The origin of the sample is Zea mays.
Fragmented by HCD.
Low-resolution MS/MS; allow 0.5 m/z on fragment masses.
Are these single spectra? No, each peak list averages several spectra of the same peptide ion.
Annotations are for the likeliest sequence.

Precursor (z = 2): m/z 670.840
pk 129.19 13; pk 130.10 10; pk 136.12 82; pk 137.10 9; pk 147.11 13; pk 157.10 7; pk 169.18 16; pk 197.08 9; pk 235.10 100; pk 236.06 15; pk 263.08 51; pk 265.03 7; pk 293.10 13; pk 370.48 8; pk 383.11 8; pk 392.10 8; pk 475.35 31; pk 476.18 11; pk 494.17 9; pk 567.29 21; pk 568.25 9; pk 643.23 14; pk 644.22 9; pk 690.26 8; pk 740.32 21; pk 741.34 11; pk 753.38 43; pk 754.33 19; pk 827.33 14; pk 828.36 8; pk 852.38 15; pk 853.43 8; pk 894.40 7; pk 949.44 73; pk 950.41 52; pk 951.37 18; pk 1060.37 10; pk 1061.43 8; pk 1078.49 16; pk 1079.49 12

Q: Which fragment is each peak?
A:
* 147.11 = y1+ +K
* 567.29 = y5+
* 753.38 = y7+ +GE
* 852.38 = y8+ +V
* 949.44 = y9+ +P
* 475.35 = y9++
* 1078.49 = y10+ +E
* 263.08 = b2+ +VY
* 392.10 = b3+ +E
* 235.10 = a2+
* 136.12 = imm Y
* 568.25 = y5+ iso1
* 754.33 = y7+ iso1
* 853.43 = y8+ iso1
* 950.41 = y9+ iso1
* 1079.49 = y10+ iso1

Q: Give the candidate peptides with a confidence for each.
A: VYEPVGEGSYIK [99%]